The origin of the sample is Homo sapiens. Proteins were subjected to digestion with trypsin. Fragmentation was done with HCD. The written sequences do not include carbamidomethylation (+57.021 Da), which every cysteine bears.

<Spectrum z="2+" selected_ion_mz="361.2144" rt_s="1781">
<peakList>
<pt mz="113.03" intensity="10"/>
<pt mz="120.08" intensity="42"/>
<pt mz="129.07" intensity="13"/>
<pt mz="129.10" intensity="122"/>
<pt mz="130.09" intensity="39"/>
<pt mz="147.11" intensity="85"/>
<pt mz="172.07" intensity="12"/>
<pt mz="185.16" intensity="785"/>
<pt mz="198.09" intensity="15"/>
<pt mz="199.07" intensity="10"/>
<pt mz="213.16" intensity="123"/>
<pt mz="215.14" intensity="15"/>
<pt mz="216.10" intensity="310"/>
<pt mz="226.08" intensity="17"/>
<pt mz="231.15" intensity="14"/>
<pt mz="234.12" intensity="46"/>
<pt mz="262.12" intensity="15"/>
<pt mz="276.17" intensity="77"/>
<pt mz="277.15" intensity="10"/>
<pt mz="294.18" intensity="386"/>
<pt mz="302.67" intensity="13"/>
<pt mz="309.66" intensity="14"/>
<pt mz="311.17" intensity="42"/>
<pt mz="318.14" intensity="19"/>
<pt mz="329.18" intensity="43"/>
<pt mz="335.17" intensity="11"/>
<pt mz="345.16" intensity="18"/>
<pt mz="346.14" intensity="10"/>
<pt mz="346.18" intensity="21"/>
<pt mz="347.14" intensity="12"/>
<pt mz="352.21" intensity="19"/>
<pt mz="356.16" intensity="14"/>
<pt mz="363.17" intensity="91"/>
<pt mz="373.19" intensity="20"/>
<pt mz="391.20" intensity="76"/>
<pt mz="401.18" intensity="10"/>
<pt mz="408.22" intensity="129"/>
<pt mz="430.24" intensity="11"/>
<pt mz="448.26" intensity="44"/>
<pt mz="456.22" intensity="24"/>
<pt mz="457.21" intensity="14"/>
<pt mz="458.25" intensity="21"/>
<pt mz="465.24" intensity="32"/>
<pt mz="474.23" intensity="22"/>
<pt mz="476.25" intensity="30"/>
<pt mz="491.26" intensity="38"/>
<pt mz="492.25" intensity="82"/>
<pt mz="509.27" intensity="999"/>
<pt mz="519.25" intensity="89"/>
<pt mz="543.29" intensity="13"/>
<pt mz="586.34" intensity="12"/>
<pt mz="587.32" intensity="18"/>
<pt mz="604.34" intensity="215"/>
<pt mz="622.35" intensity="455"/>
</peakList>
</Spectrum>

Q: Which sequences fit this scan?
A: VLTNFK (high)

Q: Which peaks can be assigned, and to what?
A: 120.08 is Imm-F | 129.10 is y1-H2O | 130.09 is y1-NH3 | 147.11 is y1 | 185.16 is a2 | 198.09 is internal TN-H2O | 213.16 is b2 | 215.14 is internal LT | 216.10 is internal TN | 234.12 is internal NF-CO | 262.12 is internal NF | 276.17 is y2-H2O | 277.15 is y2-NH3 | 294.18 is y2 | 302.67 is y5-H2O++ | 311.17 is internal LTN-H2O | 329.18 is internal LTN | 345.16 is internal TNF-H2O | 352.21 is parent-H2O++ | 363.17 is internal TNF | 391.20 is y3-NH3 | 408.22 is y3 | 476.25 is internal LTNF | 491.26 is y4-H2O | 492.25 is y4-NH3 | 509.27 is y4 | 604.34 is y5-H2O | 622.35 is y5

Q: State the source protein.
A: Actin-related protein 2/3 complex subunit 5-like protein (ARPC5L, Q9BPX5), residues 84 to 89.

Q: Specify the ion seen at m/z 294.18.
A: The peak at m/z 294.18 is the ion y2, which here means the last 2 residues (FK), charge 1+.

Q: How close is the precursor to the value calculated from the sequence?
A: We calculate m/z 361.2158, so the error is -3.8 ppm.